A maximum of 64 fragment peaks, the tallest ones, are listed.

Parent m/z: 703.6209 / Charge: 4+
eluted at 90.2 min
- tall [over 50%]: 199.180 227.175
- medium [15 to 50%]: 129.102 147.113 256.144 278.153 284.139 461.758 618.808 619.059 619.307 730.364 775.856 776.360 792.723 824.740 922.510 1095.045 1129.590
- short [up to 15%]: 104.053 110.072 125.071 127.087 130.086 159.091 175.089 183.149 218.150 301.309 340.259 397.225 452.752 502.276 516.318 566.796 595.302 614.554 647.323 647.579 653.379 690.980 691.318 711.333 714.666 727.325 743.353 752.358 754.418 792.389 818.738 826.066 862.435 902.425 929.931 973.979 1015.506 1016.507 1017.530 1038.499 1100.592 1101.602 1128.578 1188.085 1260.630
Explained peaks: 147.11 = y1, 218.15 = y2, 516.32 = y5, 653.38 = y6, 754.42 = y7, 922.51 = y9, 461.76 = y9^2, 973.98 = y18^2, 1038.50 = y19^2, 1095.05 = y20^2, 730.36 = y20^3, 1188.09 = y21^2, 792.39 = y21^3, 824.74 = y22^3, 618.81 = y22^4, 862.44 = y23^3, 227.18 = b2, 340.26 = b3, 129.10 = y1-18, 130.09 = y1-17, 452.75 = y9-18^2, 199.18 = a2, 256.14 = internal-PW-28, 284.14 = internal-PW, 397.23 = internal-LPW, 110.07 = imm. H, 159.09 = imm. W, 619.06 = y22^4 iso1, 619.31 = y22^4 iso2, 792.72 = y21^3 iso1
What it could be:
- LLLPWLEARIHEGCEEPATHNALAK (prob. 99%)
Mods: none
Molecular formula: C126H199N35O36S
Calculated monoisotopic mass: 2810.4538 Da
Share of listed intensity explained: 67%
Bond coverage: 12 of 24
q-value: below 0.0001

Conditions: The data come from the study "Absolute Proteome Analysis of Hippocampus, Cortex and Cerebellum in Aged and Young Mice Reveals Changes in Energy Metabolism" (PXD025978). Sample species: Mus musculus. Recorded for this sample: strain: C57BL/10J; extract: SDS lysate, MED FASP LysC and trypsin digest. Protease: trypsin. The fragmentation method was HCD, and the measurements were made on Q Exactive HF.